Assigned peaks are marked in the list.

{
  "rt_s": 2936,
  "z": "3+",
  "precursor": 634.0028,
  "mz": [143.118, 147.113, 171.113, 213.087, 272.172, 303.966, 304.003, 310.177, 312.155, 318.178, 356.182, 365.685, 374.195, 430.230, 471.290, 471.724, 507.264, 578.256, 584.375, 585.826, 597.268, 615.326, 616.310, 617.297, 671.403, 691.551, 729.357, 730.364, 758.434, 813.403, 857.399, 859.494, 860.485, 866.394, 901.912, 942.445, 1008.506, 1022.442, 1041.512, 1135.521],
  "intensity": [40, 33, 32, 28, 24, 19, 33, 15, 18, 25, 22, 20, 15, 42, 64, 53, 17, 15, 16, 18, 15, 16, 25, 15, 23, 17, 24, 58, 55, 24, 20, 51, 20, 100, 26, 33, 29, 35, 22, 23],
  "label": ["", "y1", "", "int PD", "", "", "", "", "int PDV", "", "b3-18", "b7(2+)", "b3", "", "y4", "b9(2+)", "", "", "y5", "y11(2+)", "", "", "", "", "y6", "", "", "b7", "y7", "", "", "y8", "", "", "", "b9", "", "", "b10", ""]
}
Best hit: HVHPTSAPDVTSSLPQVK
Probability: 0.99
Other possibilities: none found
Modifications: none; Calculated mass: 1898.9850 Da; Mass error: +0.8 ppm; Matched intensity: 45%; Backbone bonds with an ion: 9 of 17; Order taken from the database: H1-H3, P4-A7, P8-D9, P15-V17

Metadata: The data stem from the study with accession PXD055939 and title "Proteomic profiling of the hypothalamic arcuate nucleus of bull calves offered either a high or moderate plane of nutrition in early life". The origin of the sample is Bos taurus. Recorded for this sample: material: hypothalamic arcuate nucleus. Proteolytic enzyme: trypsin. These are HCD spectra acquired on Q Exactive HF.